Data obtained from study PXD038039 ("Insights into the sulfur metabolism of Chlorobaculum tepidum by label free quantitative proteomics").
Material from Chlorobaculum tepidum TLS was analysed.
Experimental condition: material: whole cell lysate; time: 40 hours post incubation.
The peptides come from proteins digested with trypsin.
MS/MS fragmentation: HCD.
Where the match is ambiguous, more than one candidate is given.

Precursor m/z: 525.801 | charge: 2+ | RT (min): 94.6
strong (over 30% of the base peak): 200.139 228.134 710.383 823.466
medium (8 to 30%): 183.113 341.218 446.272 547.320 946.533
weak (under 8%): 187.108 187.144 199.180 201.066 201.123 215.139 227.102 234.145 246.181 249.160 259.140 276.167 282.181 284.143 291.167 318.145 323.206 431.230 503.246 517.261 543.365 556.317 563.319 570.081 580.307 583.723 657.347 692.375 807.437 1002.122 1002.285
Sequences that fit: {"NLIYTAVTR": "very high, 99%"}
Molecular formula: C47H79N13O14
Theoretical neutral mass: 1049.5869 Da
Intensity explained: 77%
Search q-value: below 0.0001
Neutral mass: 1049.587 Da
Stretches of unproven order: N1-L2, A6-V7, T8-R9
Fragment assignments: {"183.11": "internal VT-H2O", "200.14": "a2", "201.12": "internal VT", "228.13": "b2", "259.14": "y2-NH3", "276.17": "y2", "323.21": "b3-H2O", "341.22": "b3", "446.27": "y4", "547.32": "y5", "692.38": "y6-H2O", "710.38": "y6", "823.47": "y7"}